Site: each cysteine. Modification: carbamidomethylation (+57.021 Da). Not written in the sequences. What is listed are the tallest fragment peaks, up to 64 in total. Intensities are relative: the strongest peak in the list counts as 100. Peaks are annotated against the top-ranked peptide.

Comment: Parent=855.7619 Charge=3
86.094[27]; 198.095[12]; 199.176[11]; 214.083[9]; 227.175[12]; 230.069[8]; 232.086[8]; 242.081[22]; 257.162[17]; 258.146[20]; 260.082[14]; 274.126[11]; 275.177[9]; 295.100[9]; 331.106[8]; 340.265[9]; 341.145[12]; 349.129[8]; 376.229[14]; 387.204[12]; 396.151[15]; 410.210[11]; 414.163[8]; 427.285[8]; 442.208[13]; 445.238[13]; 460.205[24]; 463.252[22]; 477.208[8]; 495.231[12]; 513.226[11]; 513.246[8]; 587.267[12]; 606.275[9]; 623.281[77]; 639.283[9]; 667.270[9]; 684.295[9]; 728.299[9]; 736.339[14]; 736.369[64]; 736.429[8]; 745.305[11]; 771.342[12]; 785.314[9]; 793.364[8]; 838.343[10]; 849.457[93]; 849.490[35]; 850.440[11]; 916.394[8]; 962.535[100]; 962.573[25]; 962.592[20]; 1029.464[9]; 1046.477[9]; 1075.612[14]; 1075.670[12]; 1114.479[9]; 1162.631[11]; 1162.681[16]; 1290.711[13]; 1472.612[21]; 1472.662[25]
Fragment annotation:
- y7+, 849.490
- y8+ +I, 962.573
- y10+ +SI, 1162.681
- b5+, 460.205
- b12+, 1046.477
- b3-H2O+, 242.081
- b4-H2O+, 341.145
- b8-H2O+, 684.295
- internal SGI, 258.146
- internal ILC, 387.204
Plausible peptides: {"DGSVTAGNSSGINDGASIIILCSTKK": "60%", "something else": "40%"}
Precursor neutral mass: 2564.264 Da

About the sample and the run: Sample details: organism: Helicobacter pylori. Digest: trypsin.